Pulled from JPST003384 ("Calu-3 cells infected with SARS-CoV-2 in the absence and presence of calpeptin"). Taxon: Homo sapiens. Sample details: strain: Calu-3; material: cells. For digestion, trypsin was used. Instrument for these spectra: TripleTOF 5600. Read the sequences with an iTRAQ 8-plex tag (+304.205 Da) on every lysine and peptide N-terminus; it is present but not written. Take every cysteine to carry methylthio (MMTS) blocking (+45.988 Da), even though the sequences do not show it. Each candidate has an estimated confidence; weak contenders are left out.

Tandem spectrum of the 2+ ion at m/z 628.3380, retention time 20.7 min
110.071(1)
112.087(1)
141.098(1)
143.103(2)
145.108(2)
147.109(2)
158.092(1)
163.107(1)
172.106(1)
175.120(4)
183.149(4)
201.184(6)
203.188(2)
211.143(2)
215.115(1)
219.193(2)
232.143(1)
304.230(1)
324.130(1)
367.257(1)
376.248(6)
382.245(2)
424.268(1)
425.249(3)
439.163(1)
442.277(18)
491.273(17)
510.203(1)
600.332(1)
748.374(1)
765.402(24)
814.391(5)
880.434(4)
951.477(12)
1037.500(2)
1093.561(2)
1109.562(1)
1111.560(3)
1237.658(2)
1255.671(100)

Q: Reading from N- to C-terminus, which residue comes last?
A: Arginine (R)

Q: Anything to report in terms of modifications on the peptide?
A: No, nothing to report.

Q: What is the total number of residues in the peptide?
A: The peptide is 9 residues long.

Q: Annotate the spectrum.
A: y1 +R (175.120), y2 +G (232.143), y4 +PI (442.277), y7 +HGE (765.402), y8 +D (880.434), b1 +A (376.248), b2 +D (491.273), b5 +HGE (814.391), y1-NH3 (158.092), y2-NH3 (215.115), y4-H2O (424.268), y4-NH3 (425.249), y7-NH3 (748.374), a3 (600.332), prec (1255.671), internal-HGE (324.130), imm H (110.071), imm R-NH3 (112.087)

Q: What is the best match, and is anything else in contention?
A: ADHGEPIGR (0.99)

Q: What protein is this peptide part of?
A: Heat shock protein HSP 90-beta (HSP90AB1, P08238), residues 169 to 177 (shared; other genes: 1).

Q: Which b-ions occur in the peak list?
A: b1, b2 and b5.

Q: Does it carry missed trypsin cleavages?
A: None were missed.